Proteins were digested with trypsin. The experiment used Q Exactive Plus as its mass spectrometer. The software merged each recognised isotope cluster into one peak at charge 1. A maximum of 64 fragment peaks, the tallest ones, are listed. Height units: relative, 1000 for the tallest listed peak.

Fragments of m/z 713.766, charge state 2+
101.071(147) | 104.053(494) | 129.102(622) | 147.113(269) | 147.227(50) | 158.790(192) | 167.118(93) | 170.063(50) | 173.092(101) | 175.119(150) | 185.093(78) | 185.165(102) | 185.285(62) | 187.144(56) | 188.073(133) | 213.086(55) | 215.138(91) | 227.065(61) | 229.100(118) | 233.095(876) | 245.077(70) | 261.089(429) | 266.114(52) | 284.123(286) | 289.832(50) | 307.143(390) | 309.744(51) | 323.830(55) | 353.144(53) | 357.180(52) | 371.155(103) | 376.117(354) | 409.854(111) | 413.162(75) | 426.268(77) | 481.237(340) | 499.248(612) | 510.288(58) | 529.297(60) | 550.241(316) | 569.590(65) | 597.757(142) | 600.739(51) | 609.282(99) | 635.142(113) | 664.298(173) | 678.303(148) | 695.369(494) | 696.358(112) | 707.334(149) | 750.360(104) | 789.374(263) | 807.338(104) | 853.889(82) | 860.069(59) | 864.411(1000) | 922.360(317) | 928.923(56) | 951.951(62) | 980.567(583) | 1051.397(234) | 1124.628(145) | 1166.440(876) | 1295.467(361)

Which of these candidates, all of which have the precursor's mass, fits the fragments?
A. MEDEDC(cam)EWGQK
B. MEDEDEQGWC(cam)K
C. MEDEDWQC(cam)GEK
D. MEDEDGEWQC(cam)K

The answer is MEDEDEQGWC(cam)K, option B. In terms of matched b and y ions, the counts are 8 for A, 11 for B, 8 for C and 9 for D.

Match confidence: 0.99
Fragment annotation: y1+ 147.113; y2+ 307.143; y4+ 550.241; y5+ 678.303; y6+ 807.338; y7+ 922.360; y8+ 1051.397; y9+ 1166.440; y10+ 1295.467; b2+ 261.089; b3+ 376.117; y1-H2O+ 129.102; a2+ 233.095; immonium Q 101.071; immonium M 104.053